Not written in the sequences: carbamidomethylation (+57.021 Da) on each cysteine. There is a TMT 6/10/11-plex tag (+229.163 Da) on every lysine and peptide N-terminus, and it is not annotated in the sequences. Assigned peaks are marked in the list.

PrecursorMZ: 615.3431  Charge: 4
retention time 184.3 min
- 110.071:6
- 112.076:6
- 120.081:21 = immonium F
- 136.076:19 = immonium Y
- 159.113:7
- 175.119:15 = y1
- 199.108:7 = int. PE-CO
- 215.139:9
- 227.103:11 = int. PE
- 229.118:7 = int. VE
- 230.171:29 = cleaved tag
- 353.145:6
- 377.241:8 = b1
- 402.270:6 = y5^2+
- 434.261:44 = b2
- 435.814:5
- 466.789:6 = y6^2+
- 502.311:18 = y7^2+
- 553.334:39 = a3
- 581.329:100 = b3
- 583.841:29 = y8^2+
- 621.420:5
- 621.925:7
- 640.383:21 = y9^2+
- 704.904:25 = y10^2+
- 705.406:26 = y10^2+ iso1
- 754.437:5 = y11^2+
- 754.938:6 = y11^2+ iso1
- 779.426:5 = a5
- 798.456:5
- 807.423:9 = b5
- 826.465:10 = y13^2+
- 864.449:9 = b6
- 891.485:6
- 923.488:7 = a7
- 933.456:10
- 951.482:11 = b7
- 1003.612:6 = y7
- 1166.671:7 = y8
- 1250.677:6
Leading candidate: FGFPEGSVELYAEKVATR
Certainty: confident, 99%
Modifications: only the fixed ones | Theoretical neutral mass: 2457.3310 Da | Precursor error: +5.0 ppm | Intensity explained: 87% | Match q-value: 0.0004 | Organism: Mus musculus | Stretches of unproven order: P4-E5, K14-T17

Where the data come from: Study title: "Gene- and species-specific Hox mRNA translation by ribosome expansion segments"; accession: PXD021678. Origin (species): Mus musculus. Experimental condition: strain: C3H/10T1/2; material: cell lysate; extract: 4xS1m aptamer RNA pulldown, RNase A eluate. The peptides come from proteins digested with trypsin. The mass spectrometer used was LTQ Orbitrap Elite, with HCD as the fragmentation method.